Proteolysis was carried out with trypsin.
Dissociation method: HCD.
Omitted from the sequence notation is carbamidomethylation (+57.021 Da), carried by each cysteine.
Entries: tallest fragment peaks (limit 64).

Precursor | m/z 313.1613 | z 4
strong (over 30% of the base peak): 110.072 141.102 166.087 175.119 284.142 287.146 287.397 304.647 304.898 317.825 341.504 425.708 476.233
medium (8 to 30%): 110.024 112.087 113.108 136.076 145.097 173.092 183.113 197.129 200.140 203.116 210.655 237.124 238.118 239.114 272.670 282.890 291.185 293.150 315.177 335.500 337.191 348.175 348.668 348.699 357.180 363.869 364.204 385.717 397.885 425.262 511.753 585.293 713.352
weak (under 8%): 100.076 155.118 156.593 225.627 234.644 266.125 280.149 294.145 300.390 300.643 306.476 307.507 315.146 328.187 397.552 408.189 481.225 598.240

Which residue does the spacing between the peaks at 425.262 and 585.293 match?
The gap equals 160.031 and corresponds to cysteine (C) with carbamidomethylation, which has a residue mass of 160.031.

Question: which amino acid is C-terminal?
Arginine [R].

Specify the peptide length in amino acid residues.
Residues: 10.

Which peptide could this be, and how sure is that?
NLATHQCLHR - firm

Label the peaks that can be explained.
  341.504 y8^3
  317.825 y7^3
  425.708 y6^2
  284.142 y6^3
  175.119 y1
  110.072 imm(H)
  476.233 y7^2
  348.668 y5-NH3^2
  713.352 y5
  200.140 a2
  585.293 y4
  239.114 int TH
  511.753 y8^2
  425.262 y3
  145.097 int AT-CO
  357.180 y5^2
  293.150 y4^2
  112.087 imm(R-NH3)
  173.092 int AT
  156.593 y2^2
  266.125 int HQ

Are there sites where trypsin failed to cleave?
Zero.

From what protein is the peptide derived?
Zinc finger protein 467 (ZNF467, Q7Z7K2), residues 369 to 378.

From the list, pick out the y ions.
y1, y2, y3, y4, y5, y6, y7 and y8.